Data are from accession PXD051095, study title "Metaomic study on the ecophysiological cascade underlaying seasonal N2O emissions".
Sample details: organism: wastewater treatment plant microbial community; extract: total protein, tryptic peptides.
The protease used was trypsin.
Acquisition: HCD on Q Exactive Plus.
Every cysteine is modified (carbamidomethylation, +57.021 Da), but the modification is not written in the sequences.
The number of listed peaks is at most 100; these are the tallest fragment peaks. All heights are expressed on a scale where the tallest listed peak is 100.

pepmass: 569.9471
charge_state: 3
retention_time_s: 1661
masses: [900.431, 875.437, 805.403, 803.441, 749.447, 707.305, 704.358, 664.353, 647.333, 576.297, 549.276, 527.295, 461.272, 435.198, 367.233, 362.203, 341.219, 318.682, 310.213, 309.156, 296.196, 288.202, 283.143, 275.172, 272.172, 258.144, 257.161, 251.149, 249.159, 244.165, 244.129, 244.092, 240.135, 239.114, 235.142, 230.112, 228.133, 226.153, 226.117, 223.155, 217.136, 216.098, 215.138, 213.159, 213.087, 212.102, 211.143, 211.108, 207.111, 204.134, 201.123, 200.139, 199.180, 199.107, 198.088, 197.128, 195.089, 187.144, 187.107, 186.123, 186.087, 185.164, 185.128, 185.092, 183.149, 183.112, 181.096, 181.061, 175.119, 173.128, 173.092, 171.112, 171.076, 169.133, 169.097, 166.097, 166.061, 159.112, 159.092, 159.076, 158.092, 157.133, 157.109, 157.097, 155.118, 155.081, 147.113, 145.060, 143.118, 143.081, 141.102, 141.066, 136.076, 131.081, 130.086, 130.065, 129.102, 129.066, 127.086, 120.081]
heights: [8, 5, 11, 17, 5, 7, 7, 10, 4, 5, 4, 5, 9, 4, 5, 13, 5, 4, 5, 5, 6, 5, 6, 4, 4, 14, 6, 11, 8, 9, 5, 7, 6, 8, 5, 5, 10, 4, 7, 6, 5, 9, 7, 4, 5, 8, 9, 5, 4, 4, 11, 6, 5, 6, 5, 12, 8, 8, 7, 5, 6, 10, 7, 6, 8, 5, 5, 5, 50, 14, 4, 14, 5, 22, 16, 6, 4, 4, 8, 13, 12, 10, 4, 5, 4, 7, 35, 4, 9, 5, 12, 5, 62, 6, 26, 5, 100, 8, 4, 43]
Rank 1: GSQYRDPVTGADVSQK (prob. 0.99)
Formula: C71H114N22O27 | Precursor mass error: -1.7 ppm | Explained intensity: 34% | Bonds covered: 10 of 15 | Order not shown by the fragments: G1-S2, Q3-D6, P7-V8
Fragment ions:
y1-H2O 129.102
imm(Y) 136.076
y1 147.113
y1-NH3 130.086
y2-NH3 258.144
y3 362.203
y8 805.403
y4 461.272
TGA-H2O internal 212.102
b6 707.305
GAD internal 244.092
y7 704.358
y2-H2O 257.161
y5 576.297
TGA internal 230.112
y6 647.333
y2 275.172
y3-NH3 2+ 173.092
b2 145.060
YRD internal 435.198